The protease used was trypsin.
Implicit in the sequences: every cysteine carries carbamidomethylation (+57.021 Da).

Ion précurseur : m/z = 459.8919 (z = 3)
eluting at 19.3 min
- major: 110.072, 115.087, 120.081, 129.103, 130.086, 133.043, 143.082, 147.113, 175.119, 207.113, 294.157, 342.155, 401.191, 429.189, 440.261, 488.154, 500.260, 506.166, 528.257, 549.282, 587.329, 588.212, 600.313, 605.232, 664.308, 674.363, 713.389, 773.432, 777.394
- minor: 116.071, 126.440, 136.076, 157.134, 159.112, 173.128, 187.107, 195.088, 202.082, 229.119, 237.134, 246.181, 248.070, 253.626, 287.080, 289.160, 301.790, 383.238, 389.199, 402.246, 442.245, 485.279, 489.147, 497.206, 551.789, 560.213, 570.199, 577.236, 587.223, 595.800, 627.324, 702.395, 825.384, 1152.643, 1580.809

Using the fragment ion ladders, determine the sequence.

The precursor has m/z 459.8919 and charge 3+, which gives a neutral mass of 1376.654 Da.

y series, C-terminal end first, starting from the mass of water plus a proton (19.018):
y1 147.113: +128.095 = K
y2 246.181: +99.068 = V
y3 383.238: +137.057 = H
y4 440.261: +57.023 = G
y5 587.329: +147.068 = F
y6 674.363: +87.034 = S
y7 773.432: +99.069 = V
The last y ion falls 604.23 short of MH+, which corresponds to a gap, not read here

b series, N-terminal end first, starting from the mass of a proton (1.007):
b2 248.070: +247.063 = possibly C(+57.02) + S (order not shown)
b(n) 506.166: +258.096 = perhaps E + E
b(n) 605.232: +99.066 = V

These steps get as far as <247.063><258.096>VVSFGHVK, leaving the gaps open.

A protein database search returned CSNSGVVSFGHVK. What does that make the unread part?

C[Carbamidomethyl]S weighs 247.063, for the gap of 247.063.
NSG weighs 258.096, for the gap of 258.096.
The whole peptide comes to 1376.651 Da, against 1376.654 measured.

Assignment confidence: confident, 99%
Fragment matches: y1 147.113, y2 246.181, y3 383.238, y4 440.261, y5 587.329, y6 674.363, y7 773.432, b2 248.070, b5 506.166, b6 605.232, y1-H2O 129.103, y1-NH3 130.086, y12-H2O²⁺ 600.313, b5-H2O 488.154, b6-H2O 587.223, b6-NH3 588.212, a1 133.043, a6 577.236, int. VS-CO 159.112, int. VS 187.107, int. GH 195.088, int. SN 202.082, int. HV 237.134, int. GHV 294.157, int. FGH 342.155, int. SFGH 429.189, H immonium 110.072, F immonium 120.081